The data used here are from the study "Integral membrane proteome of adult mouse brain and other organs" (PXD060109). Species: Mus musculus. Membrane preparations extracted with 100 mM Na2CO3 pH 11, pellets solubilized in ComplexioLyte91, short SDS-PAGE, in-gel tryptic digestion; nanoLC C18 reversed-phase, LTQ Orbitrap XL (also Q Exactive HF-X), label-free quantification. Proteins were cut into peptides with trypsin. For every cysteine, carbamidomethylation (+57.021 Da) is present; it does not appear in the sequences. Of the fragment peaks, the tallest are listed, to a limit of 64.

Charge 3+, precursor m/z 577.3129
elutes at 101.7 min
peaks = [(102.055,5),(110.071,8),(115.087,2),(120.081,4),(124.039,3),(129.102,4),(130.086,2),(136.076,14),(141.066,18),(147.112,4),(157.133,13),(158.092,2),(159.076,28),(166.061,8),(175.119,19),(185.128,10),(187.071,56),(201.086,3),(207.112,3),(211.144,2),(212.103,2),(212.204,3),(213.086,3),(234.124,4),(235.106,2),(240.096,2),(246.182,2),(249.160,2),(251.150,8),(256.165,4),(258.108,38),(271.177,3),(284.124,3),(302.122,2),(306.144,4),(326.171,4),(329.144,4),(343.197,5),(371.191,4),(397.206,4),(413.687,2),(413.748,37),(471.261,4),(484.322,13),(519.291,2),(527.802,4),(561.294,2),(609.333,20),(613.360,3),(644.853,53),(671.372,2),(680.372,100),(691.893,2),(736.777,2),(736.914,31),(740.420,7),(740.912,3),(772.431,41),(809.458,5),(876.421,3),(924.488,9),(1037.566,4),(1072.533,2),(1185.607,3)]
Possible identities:
* GEALAAYLDGREPVLR, 99%
Modified residues: none; Backbone bonds with an ion: 11 of 15; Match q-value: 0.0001; Source protein: Ras-interacting protein 1 (Rasip1, Q3U0S6); Position in protein: 525-540; Observed mass: 1728.917 Da
What each peak is: 680.372 [y12^2], 187.071 [b2], 644.853 [y11^2], 772.431 [y14^2], 258.108 [b3], 413.748 [y7^2], 736.914 [y13^2], 159.076 [a2], 609.333 [y10^2], 175.119 [y1], 136.076 [imm. Y], 157.133 [internal-AL-28], 484.322 [y4], 185.128 [internal-AL], 924.488 [y8-17], 102.055 [imm. E], 343.197 [a4], 809.458 [y7-17], 527.802 [y9^2], 471.261 [y8^2], 256.165 [internal-ALA], 1037.566 [y9-17], 306.144 [internal-AAY], 371.191 [b4], 326.171 [internal-EPV], 613.360 [y5], 201.086 [internal-EA], 271.177 [y2-17], 207.112 [internal-AY-28], 235.106 [internal-AY], 671.372 [y12-18^2], 158.092 [y1-17], 519.291 [y9-17^2], 240.096 [b3-18]